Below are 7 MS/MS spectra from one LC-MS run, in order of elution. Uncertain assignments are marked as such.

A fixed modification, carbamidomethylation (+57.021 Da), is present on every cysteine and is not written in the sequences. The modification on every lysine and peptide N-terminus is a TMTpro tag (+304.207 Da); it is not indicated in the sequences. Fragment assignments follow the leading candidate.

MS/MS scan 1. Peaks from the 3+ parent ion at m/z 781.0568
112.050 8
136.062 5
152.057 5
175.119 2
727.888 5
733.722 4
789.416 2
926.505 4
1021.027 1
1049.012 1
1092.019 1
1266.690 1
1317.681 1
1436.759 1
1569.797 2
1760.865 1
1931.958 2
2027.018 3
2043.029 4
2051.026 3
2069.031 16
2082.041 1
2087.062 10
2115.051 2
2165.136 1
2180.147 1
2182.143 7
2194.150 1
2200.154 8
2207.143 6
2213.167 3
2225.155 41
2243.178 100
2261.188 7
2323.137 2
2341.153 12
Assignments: y1 at 175.119, y13++ at 727.888, b5-H3PO4 at 789.416, y8 at 926.505, y11 at 1266.690, b10-H3PO4 at 1317.681, y13-H2O at 1436.759, y14 at 1569.797, precursor at 2341.153
Likeliest peptide: S[+79.9663]GSRDSTPSRPTQQPLSR (prob. 60%); else SGS[+79.9663]RDSTPSRPTQQPLSR (prob. 30%)
Measured neutral mass: 2340.149 Da

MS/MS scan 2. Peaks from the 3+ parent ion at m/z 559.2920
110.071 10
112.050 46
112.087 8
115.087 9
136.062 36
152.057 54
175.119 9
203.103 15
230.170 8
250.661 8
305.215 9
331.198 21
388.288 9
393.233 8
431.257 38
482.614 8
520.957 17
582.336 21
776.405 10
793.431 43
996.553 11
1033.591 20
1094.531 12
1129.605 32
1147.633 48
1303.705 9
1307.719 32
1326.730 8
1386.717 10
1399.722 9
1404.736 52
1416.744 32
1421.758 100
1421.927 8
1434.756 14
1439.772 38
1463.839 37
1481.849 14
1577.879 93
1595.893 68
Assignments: imm R-NH3 at 112.087, whole tag at 305.215, b5-H3PO4++ at 393.233, b2-H3PO4 at 431.257, y5 at 582.336, y7-NH3 at 776.405, y7 at 793.431, b7-H3PO4 at 996.553, b7 at 1094.531, y10-H2O at 1129.605, y10 at 1147.633
Likeliest peptide: GS[+79.9663]PTRPNPPVRN (prob. 75%); else something unlisted (prob. 25%)
Measured neutral mass: 1674.854 Da

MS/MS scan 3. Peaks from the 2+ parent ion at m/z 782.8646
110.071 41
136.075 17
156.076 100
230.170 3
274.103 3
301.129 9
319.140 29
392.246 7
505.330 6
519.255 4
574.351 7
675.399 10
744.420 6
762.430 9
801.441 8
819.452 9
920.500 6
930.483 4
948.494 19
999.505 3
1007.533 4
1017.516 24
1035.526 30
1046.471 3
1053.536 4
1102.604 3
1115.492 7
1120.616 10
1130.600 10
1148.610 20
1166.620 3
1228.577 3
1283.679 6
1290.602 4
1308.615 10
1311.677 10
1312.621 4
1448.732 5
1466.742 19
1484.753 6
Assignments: imm H at 110.071, imm Y at 136.075, y1 at 156.076, int. SGE at 274.103, y2-H2O at 301.129, y2 at 319.140, b1 at 392.246, b2 at 505.330, y4 at 519.255, b3-H3PO4 at 574.351, b4-H3PO4 at 675.399, b5-H3PO4 at 762.430, b6-H3PO4 at 819.452, b7-H3PO4 at 948.494, b8-H3PO4 at 1035.526, b7 at 1046.471, b8-H2O at 1115.492, b9-H3PO4 at 1148.610, b9-H2O at 1228.577, b10-H3PO4 at 1311.677
Likeliest peptide: SLS[+79.9663]TSGESLYH (prob. 85%); else SLST[+79.9663]SGESLYH (prob. 5%); else SLSTS[+79.9663]GESLYH (prob. 5%)
Modified residues: phosphorylation on S3; Backbone bonds with an ion: 5 of 10; Measured neutral mass: 1563.715 Da; Stretches of unproven order: S3-E7, S8-L9

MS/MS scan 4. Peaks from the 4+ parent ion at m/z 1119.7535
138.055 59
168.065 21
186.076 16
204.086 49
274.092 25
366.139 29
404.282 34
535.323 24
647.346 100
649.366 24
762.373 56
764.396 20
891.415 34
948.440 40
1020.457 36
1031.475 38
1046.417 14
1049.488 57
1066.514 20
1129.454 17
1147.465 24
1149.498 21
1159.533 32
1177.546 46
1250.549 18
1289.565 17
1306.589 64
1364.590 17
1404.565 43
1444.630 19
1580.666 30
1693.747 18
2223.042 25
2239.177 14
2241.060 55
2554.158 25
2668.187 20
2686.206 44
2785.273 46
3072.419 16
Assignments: b1 at 404.282, b2 at 535.323, y7 at 647.346, b3 at 649.366, y8 at 762.373, b4 at 764.396, y9 at 891.415, b6-H2O at 948.440, y10 at 1020.457, b7-H3PO4 at 1049.488, b7-H2O at 1129.454, b7 at 1147.465, y11 at 1149.498, b8-H3PO4 at 1177.546, y12 at 1250.549, b9-H3PO4 at 1306.589, y13 at 1364.590, b9 at 1404.565, y15 at 1580.666, y16 at 1693.747, y21-H2O at 2223.042, y21 at 2241.060, y24-NH3 at 2554.158, y25-H2O at 2668.187, y25 at 2686.206, y26 at 2785.273, y29 at 3072.419
Likeliest peptide: VMNDSDT[+79.9663]QESSLVDQSDPISHLLSENTEEEN[+0.9840]GGTGVTR (prob. 90%)
Modified residues: phosphorylation on T7 and deamidation on N31; Backbone bonds with an ion: 18 of 37; Measured neutral mass: 4474.985 Da; Stretches of unproven order: S5-T7, Q8-E9, S10-L12, D14-D17, P18-L22, S24-E25, G32-R38

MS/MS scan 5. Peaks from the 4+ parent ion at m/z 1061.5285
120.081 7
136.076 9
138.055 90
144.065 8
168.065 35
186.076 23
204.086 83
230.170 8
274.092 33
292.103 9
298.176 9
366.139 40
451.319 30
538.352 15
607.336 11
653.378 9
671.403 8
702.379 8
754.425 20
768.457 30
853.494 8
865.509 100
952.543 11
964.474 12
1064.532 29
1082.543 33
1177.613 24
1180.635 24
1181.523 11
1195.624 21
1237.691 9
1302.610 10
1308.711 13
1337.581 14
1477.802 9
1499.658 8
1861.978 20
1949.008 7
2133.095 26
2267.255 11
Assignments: imm F at 120.081, imm Y at 136.076, y1 at 451.319, b4 at 607.336, int. PYNTLI at 702.379, b7-NH3 at 964.474, b8-H2O at 1064.532, b8 at 1082.543, b9-H2O at 1177.613, b9 at 1195.624, y8 at 1237.691, b10 at 1308.711, y14-H3PO4 at 1861.978, y15-H3PO4 at 1949.008, y17-H3PO4 at 2133.095
Likeliest peptide: GGTSPYNTLIAESVGFNPSSPPVFN[+0.9840]S[+79.9663]PGSYREPK (prob. 85%); else something unlisted (prob. 15%)
Modified residues: deamidation on N25 and phosphorylation on S26; Backbone bonds with an ion: 6 of 33; Measured neutral mass: 4242.085 Da; Stretches of unproven order: G1-S4, P5-T8, A11-S26, P27-P33

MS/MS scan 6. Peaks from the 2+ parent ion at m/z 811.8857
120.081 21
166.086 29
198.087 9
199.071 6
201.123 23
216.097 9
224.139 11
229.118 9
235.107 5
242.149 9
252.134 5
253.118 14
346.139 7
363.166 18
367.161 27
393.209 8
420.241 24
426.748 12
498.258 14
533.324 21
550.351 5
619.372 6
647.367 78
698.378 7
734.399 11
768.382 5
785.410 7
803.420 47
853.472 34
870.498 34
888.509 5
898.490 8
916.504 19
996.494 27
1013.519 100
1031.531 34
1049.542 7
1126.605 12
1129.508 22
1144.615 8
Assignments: imm F at 120.081, y1 at 166.086, int. QS-H2O at 198.087, int. ID-CO at 201.123, int. QS at 216.097, int. ID at 229.118, y2-H2O at 235.107, int. LQ at 242.149, y2 at 253.118, y3-H2O at 363.166, b1 at 420.241, b2 at 533.324, a3 at 619.372, b3 at 647.367, b4 at 734.399, b5-H3PO4 at 803.420, b6-H3PO4 at 916.504, b7-H3PO4 at 1031.531, b7 at 1129.508, b8-H3PO4 at 1144.615
Likeliest peptide: DLNSS[+79.9663]IDLQSF (prob. 95%)
Modified residues: phosphorylation on S5; Backbone bonds with an ion: 7 of 10; Measured neutral mass: 1621.757 Da; Stretches of unproven order: S5-D7, L8-Q9

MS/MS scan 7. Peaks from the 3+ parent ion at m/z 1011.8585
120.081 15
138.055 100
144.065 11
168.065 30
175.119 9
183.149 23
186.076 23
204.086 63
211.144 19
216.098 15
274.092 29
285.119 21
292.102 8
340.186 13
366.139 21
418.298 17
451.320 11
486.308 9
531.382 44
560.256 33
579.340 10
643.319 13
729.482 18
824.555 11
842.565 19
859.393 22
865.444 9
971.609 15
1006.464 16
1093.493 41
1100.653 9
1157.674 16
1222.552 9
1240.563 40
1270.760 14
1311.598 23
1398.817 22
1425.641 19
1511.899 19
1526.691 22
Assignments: int. PLE at 340.186, b1 at 418.298, b2 at 531.382, y5 at 560.256, b4 at 729.482, b5-H2O at 824.555, b5 at 842.565, b6 at 971.609, b7 at 1100.653, b8 at 1157.674, b9 at 1270.760, b10 at 1398.817, b11 at 1511.899
Likeliest peptide: IIPTLEEGLQLPS[+79.9663]PTATSQLPLESD (prob. 70%); else IIPTLEEGLQLPSPTATS[+79.9663]QLPLESD (prob. 15%); else IIPTLEEGLQLPSPTAT[+79.9663]SQLPLESD (prob. 5%); else IIPTLEEGLQLPSPT[+79.9663]ATSQLPLESD (prob. 5%)
Measured neutral mass: 3032.554 Da

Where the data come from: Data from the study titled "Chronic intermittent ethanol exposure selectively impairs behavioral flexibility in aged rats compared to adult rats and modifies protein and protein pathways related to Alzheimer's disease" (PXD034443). Biological source: Rattus norvegicus. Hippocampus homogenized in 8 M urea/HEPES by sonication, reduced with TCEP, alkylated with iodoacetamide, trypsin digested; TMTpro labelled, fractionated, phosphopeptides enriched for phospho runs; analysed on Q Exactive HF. Proteolysis: trypsin. The measurements were made on Q Exactive HF.